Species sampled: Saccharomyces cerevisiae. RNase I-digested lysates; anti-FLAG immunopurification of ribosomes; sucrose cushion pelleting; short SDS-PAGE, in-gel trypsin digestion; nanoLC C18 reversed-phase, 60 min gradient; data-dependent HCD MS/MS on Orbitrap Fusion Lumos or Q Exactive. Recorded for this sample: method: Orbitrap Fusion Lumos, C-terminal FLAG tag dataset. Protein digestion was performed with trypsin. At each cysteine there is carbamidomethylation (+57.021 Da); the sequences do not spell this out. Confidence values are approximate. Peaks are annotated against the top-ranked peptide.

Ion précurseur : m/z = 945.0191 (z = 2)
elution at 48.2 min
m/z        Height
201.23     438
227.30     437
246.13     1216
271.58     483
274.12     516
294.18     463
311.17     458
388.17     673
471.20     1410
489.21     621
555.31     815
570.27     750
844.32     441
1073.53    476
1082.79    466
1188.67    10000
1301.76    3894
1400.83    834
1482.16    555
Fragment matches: 1188.67 y10, 1301.76 y11, 1400.83 y12, 274.12 b2, 388.17 b3, 489.21 b4, 471.20 b4-H2O, 570.27 b5-H2O, 246.13 a2
Matches:
* CINTVIPLQTQSFIVR: 90%
PTMs: only the fixed ones
Formula: C84H141N23O24S
Error: -0.2 ppm
Share of listed intensity explained: 80%
Protein: Importin subunit beta-2 (KAP104, P38217)
Protein positions: 216-231
Species: Saccharomyces cerevisiae
Order not shown by the fragments: C1-I2, P7-R16